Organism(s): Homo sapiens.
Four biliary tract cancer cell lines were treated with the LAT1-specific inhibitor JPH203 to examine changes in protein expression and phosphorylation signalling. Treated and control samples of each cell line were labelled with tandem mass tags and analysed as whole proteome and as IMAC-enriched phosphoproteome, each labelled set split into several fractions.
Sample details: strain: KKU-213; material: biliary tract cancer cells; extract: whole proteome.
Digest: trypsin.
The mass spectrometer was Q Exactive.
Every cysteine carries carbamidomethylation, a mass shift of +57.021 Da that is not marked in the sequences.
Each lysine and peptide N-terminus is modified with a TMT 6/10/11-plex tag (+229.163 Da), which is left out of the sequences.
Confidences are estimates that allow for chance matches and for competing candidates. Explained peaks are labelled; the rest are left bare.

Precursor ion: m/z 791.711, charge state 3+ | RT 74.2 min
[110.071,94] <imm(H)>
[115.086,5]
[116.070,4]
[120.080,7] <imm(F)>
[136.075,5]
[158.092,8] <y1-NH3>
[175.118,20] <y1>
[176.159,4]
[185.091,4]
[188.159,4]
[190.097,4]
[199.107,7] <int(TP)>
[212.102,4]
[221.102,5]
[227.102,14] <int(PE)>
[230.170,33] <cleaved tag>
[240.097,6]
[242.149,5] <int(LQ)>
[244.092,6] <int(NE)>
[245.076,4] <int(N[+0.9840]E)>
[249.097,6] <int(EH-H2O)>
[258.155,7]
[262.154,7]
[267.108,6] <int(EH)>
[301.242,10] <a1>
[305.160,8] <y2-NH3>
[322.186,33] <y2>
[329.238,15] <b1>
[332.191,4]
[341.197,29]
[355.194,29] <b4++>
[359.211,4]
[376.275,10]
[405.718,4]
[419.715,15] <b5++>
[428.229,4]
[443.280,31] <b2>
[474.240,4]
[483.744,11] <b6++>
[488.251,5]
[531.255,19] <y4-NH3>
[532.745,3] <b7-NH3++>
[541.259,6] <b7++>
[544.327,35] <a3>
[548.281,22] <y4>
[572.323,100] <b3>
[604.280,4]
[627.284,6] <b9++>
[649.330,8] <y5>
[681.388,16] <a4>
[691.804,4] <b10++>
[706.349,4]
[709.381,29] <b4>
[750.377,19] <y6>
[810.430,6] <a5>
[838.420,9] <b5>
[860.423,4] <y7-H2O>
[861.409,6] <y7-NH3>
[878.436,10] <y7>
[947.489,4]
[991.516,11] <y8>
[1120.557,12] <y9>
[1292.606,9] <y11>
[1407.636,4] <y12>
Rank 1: VNEHEQDGN[+0.9840]ELQTTPEFR 0.98
PTMs: deamidation on N9; Molecular formula: C97[13C]4H154N27[15N]O38; Calculated mass: 2372.1083 Da; Cleavages seen: 15 of 17; Organism: Homo sapiens; Neutral mass: 2372.111 Da